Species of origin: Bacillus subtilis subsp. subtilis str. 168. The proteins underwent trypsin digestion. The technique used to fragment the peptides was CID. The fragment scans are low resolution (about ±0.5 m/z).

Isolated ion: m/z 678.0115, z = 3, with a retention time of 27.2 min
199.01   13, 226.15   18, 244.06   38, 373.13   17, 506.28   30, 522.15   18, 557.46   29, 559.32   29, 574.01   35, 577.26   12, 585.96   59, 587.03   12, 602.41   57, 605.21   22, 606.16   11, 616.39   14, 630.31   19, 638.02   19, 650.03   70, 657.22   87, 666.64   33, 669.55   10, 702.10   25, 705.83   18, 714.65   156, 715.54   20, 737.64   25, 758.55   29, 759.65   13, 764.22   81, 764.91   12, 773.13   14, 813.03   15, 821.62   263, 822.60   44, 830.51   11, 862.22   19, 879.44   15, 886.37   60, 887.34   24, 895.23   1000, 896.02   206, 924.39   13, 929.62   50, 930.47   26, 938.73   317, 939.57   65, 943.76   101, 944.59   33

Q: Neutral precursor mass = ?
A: 2031.013 Da, which is the difference m/z − 1.00728 multiplied by 3.

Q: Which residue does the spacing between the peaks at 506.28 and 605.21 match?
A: The observed gap, 98.93, agrees with the residue mass of valine (V), 99.07.

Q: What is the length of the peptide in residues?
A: Residues: 19.

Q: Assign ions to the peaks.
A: 559.32 y5 | 758.55 y7 | 557.46 y11 2+ | 585.96 y12 2+ | 650.03 y13 2+ | 714.65 y14 2+ | 821.62 y16 2+ | 895.23 y17 2+ | 938.73 y18 2+ | 244.06 b2 | 506.28 b4 | 605.21 b5 | 574.01 b10 2+ | 602.41 b11 2+ | 702.10 b13 2+ | 737.64 b14 2+ | 943.76 b18 2+ | 929.62 y18-H2O 2+ | 764.22 y15 2+ or b15-H2O 2+ | 606.16 b5 iso1 | 759.65 y7 iso1

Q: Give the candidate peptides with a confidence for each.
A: (+57.02)-VSFDVEQGARGAQAANVQK 0.85 or something else 0.15

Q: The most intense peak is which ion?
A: m/z 895.23 corresponds to y17 2+, i.e. the last 17 residues (FDVEQGARGAQAANVQK), charge 2+.

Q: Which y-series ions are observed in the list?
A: y5, y7, y11, y12, y13, y14, y16, y17 and y18.

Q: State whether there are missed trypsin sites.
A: 1 left uncut: after R10.